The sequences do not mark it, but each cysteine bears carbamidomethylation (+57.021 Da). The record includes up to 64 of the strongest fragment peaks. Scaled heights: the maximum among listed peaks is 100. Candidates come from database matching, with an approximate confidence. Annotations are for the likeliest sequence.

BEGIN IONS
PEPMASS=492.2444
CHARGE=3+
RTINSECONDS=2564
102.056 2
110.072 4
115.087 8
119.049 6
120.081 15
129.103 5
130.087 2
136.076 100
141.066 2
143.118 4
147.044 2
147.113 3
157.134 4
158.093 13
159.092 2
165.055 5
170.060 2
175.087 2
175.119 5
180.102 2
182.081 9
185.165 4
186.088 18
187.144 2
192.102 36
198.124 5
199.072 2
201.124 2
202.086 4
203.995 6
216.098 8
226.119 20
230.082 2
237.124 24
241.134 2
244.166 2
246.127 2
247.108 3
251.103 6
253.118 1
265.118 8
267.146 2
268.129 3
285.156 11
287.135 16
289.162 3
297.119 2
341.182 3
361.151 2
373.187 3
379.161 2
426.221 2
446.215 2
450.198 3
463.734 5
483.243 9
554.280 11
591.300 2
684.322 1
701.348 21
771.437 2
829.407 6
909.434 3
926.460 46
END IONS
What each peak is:
175.119,y1 +R
289.162,y2 +N
426.221,y3 +H
483.243,y4 +G
554.280,y5 +A
701.348,y6 +F
829.407,y7 +Q
926.460,y8 +P
463.734,y8^2
265.118,b2 +YT
379.161,b3 +N
450.198,b4 +A
158.093,y1-NH3
684.322,y6-NH3
909.434,y8-NH3
247.108,b2-H2O
361.151,b3-H2O
237.124,a2
186.088,NA internal
198.124,PQ-CO internal
216.098,TN internal
226.119,PQ internal
285.156,NAV internal
287.135,TNA internal
373.187,PQF internal
110.072,imm(H)
120.081,imm(F)
136.076,imm(Y)
Proposed peptide: YTNAVPQFAGHNR - very strong, 99%
Chemical formula: C65H95N21O19 | Calculated monoisotopic mass: 1473.7113 Da | Bond coverage: 11 of 12 | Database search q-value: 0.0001 | Measured neutral mass: 1473.711 Da

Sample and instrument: The proteins were cleaved with trypsin. What were the spectra measured on? Q Exactive.